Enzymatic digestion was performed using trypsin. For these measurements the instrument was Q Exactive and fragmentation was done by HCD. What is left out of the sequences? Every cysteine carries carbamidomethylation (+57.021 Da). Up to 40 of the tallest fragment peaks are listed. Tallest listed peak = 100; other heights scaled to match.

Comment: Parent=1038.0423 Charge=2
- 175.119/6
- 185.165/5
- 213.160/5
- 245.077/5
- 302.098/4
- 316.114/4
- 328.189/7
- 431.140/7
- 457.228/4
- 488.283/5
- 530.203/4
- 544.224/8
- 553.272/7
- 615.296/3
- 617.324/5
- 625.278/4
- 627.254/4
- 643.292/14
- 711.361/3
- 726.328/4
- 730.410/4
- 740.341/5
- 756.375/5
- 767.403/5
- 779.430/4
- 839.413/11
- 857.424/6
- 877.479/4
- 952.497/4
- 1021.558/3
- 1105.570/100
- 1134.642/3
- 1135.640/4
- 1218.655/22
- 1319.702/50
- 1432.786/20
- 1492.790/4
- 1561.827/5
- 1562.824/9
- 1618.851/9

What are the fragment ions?
175.119 y1 +R | 488.283 y4 +AIE | 617.324 y5 +E | 730.410 y6 +I | 877.479 y7 +F | 1105.570 y9 +PM | 1218.655 y10 +L | 1319.702 y11 +T | 1432.786 y12 +I | 1561.827 y13 +E | 1618.851 y14 +G | 213.160 b2 +VL | 328.189 b3 +D | 457.228 b4 +E | 643.292 b6 +GE | 756.375 b7 +I | 857.424 b8 +T | 625.278 b6-H2O | 839.413 b8-H2O | 952.497 b9-H2O | 185.165 a2 | 615.296 a6 | 245.077 internal-DE | 302.098 internal-DEG | 316.114 internal-EGE | 431.140 internal-DEGE | 1562.824 y13 isotope

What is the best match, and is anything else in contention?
{"VLDEGEITLPMFIEAIER": "high"}

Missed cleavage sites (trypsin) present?
Count: 0.

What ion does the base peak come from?
Peak at m/z 1105.570, assigned y9: the last 9 residues (PMFIEAIER), charge 1+.

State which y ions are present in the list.
y1, y4, y5, y6, y7, y9, y10, y11, y12, y13 and y14.

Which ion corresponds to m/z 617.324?
mz=617.324; ion=y5; description=the last 5 residues (EAIER), charge 1+